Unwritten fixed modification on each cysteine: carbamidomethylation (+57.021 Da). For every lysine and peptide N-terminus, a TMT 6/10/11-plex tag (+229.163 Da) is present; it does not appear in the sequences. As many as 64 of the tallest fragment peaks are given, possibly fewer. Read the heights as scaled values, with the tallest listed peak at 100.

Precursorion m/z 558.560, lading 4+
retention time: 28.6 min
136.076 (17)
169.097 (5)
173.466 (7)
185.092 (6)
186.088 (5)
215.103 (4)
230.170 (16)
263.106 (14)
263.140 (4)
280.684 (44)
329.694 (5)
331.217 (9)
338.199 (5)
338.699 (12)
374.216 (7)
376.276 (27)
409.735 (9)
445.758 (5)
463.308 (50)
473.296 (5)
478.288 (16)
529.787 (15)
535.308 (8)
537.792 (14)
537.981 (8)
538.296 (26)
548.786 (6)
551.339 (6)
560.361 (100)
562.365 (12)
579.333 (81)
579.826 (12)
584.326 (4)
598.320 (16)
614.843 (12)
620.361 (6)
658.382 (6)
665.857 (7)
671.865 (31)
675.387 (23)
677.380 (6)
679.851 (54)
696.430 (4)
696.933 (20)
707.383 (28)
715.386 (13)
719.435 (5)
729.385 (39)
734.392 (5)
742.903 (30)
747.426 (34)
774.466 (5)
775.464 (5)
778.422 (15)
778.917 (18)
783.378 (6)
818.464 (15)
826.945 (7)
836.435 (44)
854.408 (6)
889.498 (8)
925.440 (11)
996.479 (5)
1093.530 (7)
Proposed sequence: unassigned
Neutral mass: 2230.211 Da

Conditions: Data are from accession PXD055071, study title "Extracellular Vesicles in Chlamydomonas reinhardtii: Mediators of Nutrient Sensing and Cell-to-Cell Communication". In terms of species, the sample is from Chlamydomonas reinhardtii. The sample: material: extracellular vesicles from culture medium. Proteolysis: trypsin. Which instrument and fragmentation? Orbitrap Fusion and HCD.